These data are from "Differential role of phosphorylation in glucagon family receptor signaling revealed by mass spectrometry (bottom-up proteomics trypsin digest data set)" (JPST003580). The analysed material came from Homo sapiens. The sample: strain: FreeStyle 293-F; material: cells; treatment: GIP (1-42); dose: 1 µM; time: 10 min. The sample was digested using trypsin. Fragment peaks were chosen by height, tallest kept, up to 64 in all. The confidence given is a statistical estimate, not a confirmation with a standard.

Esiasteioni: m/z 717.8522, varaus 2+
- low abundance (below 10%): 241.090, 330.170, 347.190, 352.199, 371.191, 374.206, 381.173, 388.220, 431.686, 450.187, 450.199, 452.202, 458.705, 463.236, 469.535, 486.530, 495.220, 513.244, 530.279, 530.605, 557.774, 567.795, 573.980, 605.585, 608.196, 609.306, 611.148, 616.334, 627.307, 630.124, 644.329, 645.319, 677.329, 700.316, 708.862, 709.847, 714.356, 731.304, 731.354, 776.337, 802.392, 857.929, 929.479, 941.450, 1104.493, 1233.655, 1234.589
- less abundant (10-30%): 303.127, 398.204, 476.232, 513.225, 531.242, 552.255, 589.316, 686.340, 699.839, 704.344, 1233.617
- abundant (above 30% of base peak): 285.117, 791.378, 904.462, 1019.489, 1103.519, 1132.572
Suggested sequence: [Carbamidomethyl]-GSTLDLSDLEAEK - 0.70
Measured neutral mass: 1433.690 Da
Fragment ions:
  285.117 b3-H2O
  303.127 b3
  330.170 y3-NH3
  347.190 y3
  398.204 b4-H2O
  476.232 y4
  513.225 b5-H2O
  531.242 b5
  589.316 y5
  644.329 b6
  686.340 y6-H2O
  704.344 y6
  731.354 b7
  791.378 y7
  904.462 y8
  941.450 b9-H2O
  1019.489 y9
  1132.572 y10
  1233.617 y11